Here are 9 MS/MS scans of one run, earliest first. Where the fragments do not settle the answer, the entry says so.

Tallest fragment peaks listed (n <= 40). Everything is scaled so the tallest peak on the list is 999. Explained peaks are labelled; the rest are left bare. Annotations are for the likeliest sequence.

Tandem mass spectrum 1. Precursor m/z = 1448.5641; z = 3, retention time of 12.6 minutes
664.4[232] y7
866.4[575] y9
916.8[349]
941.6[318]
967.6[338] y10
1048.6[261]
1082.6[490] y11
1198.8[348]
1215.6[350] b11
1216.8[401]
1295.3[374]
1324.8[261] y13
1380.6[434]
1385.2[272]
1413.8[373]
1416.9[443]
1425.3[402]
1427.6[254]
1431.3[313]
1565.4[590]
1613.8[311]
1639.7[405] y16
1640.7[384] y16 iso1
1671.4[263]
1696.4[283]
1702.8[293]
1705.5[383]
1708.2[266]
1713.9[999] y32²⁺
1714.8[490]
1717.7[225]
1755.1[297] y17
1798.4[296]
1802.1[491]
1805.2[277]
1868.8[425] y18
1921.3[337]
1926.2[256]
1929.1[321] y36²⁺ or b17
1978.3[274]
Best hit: KQDNTNTNPSDNNNQDQSNDNDNDNSNNQDTSDGDSNSGK at M+2 (20%); KQDNTNTNPSDNN(+0.98)NQDQSNDNDNDNSNNQDTSDGDSNSGK at M+1 (5%); KQDNTNTNPSDNNN(+0.98)QDQSNDNDNDNSNNQDTSDGDSNSGK at M+1 (5%); KQDNTNTNPSDN(+0.98)NNQDQSNDNDNDNSNNQDTSDGDSNSGK at M+1 (5%)
A deamidated peptide is hard to tell from a heavier isotope of the unmodified one.

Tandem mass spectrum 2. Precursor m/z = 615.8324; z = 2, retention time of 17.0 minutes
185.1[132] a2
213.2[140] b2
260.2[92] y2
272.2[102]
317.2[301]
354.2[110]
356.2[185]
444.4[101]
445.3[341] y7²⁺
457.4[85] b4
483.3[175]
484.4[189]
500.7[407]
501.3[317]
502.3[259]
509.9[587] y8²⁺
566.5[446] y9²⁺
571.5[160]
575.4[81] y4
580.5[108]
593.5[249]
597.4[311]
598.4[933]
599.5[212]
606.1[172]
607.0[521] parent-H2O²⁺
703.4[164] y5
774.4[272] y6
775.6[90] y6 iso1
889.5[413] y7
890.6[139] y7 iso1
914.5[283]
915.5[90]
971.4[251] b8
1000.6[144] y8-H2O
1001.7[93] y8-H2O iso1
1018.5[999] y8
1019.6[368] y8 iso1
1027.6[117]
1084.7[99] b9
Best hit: VIEDAKEE(+57.02)IK (35%); VIEDAKE(+57.02)EIK (35%)
Localization is not certain.

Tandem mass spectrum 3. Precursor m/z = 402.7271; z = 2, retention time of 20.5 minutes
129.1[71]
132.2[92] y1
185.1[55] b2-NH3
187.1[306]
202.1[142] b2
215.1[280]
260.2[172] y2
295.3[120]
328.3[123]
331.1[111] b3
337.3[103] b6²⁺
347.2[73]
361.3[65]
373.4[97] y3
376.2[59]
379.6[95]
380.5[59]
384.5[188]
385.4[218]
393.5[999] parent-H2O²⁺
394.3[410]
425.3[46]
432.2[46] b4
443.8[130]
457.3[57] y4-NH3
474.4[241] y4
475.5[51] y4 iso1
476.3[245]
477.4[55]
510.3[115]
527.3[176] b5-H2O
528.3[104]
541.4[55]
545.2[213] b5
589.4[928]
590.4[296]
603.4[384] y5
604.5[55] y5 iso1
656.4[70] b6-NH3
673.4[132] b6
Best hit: SNETIKL (98%)
Theoretical neutral mass: 803.4389 Da; Bond coverage: 5 of 6; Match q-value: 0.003

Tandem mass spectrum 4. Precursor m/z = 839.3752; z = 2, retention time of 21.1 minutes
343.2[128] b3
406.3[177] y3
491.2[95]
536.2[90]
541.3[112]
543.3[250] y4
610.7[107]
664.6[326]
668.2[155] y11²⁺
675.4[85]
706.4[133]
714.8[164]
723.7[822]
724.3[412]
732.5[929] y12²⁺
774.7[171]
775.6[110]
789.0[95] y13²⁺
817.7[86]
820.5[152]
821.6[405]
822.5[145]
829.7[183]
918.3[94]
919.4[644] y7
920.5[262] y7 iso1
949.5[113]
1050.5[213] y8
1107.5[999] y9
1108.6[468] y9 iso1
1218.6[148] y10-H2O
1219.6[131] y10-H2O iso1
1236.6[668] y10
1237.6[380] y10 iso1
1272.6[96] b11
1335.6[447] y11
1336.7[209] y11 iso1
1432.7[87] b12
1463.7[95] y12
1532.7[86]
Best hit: TLQVEGMSC(+57.02)Q(+0.98)HC(+57.02)VK (95%)
Theoretical neutral mass: 1676.7320 Da; Bond coverage: 10 of 13; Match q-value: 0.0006

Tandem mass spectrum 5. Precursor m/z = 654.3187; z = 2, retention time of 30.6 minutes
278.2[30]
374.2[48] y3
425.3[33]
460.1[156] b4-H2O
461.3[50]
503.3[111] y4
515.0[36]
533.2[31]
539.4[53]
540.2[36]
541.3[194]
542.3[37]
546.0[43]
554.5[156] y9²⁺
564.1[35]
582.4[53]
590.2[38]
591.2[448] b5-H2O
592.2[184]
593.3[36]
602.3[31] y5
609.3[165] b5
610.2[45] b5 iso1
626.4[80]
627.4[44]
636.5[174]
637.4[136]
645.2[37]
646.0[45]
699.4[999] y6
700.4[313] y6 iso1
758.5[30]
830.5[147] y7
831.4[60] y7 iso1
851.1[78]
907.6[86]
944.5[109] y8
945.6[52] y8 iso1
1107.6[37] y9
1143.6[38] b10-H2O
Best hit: EAYNMPVENIK (99%)
Theoretical neutral mass: 1306.6227 Da; Bond coverage: 7 of 10; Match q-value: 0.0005

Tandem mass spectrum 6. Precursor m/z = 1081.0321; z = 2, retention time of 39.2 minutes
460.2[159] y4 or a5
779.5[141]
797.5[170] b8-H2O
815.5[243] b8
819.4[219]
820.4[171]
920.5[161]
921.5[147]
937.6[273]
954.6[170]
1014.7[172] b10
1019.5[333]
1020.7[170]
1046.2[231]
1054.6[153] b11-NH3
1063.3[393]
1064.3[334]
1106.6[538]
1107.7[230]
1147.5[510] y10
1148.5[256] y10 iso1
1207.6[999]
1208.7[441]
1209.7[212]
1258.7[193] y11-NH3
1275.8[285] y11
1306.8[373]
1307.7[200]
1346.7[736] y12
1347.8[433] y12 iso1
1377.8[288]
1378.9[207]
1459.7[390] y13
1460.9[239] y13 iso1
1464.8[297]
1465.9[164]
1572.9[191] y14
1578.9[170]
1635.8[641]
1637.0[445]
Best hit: TGTEVTLIAQGEDEQEALEK (90%)
Theoretical neutral mass: 2160.0434 Da; Bond coverage: 5 of 19; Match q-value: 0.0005

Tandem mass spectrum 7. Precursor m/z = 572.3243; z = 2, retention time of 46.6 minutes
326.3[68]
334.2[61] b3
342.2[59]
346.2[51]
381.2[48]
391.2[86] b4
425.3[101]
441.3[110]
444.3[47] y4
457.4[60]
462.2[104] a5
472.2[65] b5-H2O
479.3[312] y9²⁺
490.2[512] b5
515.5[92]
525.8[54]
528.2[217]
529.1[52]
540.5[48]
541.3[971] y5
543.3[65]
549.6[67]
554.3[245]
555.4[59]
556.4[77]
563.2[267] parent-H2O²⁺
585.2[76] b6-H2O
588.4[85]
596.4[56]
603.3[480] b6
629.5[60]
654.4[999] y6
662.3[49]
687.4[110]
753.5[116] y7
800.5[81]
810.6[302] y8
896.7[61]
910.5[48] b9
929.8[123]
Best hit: DAFGVLPPISK (99%)
Theoretical neutral mass: 1142.6336 Da; Bond coverage: 7 of 10; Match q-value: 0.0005

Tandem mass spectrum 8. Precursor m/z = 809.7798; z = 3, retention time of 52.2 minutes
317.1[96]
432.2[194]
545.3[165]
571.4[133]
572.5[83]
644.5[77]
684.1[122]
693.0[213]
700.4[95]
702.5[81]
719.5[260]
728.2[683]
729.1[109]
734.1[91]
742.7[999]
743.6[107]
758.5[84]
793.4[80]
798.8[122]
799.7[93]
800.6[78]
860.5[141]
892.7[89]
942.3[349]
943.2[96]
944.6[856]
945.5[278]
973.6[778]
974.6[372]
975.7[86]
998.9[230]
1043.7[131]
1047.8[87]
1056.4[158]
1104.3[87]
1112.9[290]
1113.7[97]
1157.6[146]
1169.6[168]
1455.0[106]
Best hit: no confident match

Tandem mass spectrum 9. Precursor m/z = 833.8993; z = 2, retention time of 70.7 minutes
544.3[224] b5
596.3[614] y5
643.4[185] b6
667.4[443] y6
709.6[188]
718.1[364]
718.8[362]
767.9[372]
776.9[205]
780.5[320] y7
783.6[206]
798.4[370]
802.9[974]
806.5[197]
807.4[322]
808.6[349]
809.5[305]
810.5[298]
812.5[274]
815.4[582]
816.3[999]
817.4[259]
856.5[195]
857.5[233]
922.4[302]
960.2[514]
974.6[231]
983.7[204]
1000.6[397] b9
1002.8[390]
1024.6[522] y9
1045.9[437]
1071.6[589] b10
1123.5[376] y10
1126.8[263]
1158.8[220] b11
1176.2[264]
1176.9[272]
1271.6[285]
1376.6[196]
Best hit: DMLALVDELASM(+57.02)SSK (25%); DMLALVDELASMSSK(+57.02) (10%)
Localization is not certain.

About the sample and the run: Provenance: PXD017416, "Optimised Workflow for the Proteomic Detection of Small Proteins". The sample was obtained from Bacillus subtilis subsp. subtilis str. 168. The sample: strain: 168 trp+; material: cells (intracellular proteins); extract: Lys-C digest; method: LTQ Orbitrap Elite, CID. Frag. method: CID. Fragments were measured at unit resolution, so match them within 0.5 m/z.